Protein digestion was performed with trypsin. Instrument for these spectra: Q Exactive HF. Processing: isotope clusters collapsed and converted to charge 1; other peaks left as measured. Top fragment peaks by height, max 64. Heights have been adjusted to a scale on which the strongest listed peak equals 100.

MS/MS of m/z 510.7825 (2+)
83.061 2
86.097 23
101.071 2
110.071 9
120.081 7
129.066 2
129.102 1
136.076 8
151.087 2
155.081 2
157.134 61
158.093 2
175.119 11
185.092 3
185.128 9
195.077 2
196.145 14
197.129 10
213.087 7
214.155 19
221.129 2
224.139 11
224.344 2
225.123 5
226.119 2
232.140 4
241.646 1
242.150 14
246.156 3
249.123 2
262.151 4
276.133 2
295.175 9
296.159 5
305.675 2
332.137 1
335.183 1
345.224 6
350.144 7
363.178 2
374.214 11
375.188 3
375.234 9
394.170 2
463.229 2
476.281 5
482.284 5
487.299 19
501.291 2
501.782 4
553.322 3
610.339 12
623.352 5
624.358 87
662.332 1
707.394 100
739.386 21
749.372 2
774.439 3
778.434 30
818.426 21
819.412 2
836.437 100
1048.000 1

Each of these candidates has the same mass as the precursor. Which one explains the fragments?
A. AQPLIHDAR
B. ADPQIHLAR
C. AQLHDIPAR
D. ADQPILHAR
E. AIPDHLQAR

E, sequence AIPDHLQAR.

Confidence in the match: 99%
Fragment ions:
86.097	immonium L/I
101.071	immonium Q
110.071	immonium H
157.134	a2
158.093	y1-NH3
175.119	y1
185.092	PD-CO internal
185.128	b2
213.087	PD internal
214.155	LQ-CO internal
242.150	LQ internal
246.156	y2
350.144	PDH internal
374.214	y3
463.229	IPDH internal
487.299	y4
501.782	precursor-H2O(2+)
624.358	y5
739.386	y6
818.426	y7-H2O
819.412	y7-NH3
836.437	y7